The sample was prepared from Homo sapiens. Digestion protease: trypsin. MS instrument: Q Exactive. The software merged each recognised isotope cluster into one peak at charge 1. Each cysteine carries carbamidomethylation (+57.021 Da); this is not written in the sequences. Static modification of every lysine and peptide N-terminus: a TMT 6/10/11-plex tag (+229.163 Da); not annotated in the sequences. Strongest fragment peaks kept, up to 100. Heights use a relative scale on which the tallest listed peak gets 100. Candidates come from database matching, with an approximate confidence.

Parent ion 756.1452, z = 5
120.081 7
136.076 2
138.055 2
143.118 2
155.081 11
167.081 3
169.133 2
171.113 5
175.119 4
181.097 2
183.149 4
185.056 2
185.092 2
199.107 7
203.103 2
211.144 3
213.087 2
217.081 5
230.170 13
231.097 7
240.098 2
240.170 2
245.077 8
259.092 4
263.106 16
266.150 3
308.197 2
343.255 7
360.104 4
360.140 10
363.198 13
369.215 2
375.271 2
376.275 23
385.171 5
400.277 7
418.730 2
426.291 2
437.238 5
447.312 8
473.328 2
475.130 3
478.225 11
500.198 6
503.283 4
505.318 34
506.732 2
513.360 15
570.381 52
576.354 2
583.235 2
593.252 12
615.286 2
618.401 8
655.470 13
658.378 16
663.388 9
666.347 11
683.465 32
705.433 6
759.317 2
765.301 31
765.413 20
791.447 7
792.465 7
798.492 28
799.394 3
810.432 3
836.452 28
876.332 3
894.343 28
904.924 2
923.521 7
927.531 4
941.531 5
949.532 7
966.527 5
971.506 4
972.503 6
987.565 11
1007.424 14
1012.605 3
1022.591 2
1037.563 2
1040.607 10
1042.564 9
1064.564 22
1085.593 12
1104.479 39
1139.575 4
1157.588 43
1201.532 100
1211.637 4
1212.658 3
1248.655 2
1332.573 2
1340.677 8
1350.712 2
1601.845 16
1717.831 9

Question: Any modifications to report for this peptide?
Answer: No reportable modification.

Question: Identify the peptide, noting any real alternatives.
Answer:
- LGLGIDEDDPTADDTSAAVTEEMPPLEGDDDTSR (99%)

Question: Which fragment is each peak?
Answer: y1 175.119, y3 363.198, y4 478.225, y5 593.252, y7 765.301, y8 894.343, y9 1007.424, y10 1104.479, y11 1201.532, y12 1332.573, b1 343.255, b2 400.277, b3 513.360, b4 570.381, b5 683.465, b6 798.492, b7 927.531, b8 1042.564, b9 1157.588, y8-H2O 876.332, b9-H2O 1139.575, a5 655.470, int. GL-CO 143.118, int. GL 171.113, int. PT-H2O 181.097, int. PL-CO 183.149, int. DP-CO 185.092, int. PT 199.107, int. TE-CO 203.103, int. PL 211.144, int. DP 213.087, int. DT 217.081, int. TE 231.097, int. DE 245.077, int. EE 259.092, int. PPL 308.197, int. DED 360.104, int. TEE 360.140, int. DPTA 385.171, int. PPLE 437.238, int. DEDD 475.130, int. PTADD 500.198, cleaved tag 230.170

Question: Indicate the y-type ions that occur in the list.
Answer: y1, y3, y4, y5, y7, y8, y9, y10, y11 and y12.

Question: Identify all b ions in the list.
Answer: b1, b2, b3, b4, b5, b6, b7, b8 and b9.